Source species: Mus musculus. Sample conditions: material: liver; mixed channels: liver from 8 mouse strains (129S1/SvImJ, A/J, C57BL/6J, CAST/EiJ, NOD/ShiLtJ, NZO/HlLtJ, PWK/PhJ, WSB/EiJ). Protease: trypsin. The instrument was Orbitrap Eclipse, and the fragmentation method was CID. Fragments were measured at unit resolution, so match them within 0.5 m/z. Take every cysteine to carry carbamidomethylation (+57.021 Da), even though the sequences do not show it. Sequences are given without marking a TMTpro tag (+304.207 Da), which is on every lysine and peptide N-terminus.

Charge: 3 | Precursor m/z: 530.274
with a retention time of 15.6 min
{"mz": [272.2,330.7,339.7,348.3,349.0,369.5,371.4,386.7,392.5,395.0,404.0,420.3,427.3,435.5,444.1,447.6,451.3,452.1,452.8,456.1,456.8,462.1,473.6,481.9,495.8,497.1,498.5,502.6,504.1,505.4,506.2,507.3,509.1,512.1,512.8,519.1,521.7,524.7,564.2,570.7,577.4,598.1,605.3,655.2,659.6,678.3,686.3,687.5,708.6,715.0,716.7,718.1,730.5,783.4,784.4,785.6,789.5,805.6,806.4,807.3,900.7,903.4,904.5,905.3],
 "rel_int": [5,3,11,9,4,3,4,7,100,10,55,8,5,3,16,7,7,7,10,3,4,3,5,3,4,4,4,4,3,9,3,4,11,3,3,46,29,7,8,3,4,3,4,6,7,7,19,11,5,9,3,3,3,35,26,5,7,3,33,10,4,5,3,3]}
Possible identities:
1. DSGNQPPAM[Oxidation]VPR (confidence 0.99)
PTMs: oxidation on M9; Molecular formula: C60[13C]7H110N18[15N]2O22S; Matched intensity: 48%; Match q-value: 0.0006; Protein: Glutathione S-transferase kappa 1 (Gstk1, Q9DCM2); Position in protein: 50-61; Observed mass: 1587.800 Da
Assigned peaks:
* 392.5 = y7^2+
* 404.0 = b5^2+
* 783.4 = y7
* 806.4 = b5
* 686.3 = y6
* 339.7 = b4^2+
* 687.5 = y6 isotope
* 807.3 = b5 isotope
* 564.2 = b3
* 420.3 = b1
* 678.3 = b4
* 903.4 = b6
* 272.2 = y2
* 507.3 = b2
* 904.5 = b6 isotope